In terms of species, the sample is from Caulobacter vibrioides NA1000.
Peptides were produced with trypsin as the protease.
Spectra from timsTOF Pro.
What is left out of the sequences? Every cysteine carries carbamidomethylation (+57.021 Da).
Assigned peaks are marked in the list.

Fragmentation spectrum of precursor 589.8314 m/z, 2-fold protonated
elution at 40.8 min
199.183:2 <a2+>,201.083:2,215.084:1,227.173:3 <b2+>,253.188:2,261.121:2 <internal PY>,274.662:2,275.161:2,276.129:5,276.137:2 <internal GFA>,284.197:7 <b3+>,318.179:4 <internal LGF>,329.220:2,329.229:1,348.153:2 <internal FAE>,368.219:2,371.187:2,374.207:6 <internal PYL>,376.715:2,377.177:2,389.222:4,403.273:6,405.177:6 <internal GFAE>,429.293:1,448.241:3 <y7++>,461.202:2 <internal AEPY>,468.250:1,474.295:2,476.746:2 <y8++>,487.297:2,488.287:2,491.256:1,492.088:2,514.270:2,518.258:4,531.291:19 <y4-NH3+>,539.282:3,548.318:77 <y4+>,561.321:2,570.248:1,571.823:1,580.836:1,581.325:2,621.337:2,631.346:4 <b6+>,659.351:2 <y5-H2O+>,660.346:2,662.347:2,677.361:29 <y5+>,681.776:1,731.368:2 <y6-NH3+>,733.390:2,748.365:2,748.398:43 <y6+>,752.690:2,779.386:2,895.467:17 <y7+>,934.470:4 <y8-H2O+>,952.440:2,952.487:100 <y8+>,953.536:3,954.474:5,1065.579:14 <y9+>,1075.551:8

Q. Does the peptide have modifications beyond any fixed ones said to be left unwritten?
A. No modifications to list.

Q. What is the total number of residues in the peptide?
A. Residue count: 10.

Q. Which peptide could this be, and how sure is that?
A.
1. LLGFAEPYLR (prob. 0.99)

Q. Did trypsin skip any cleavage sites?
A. Zero.

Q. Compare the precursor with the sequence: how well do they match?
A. theoretical_mz=589.8320; error=-1.1 ppm.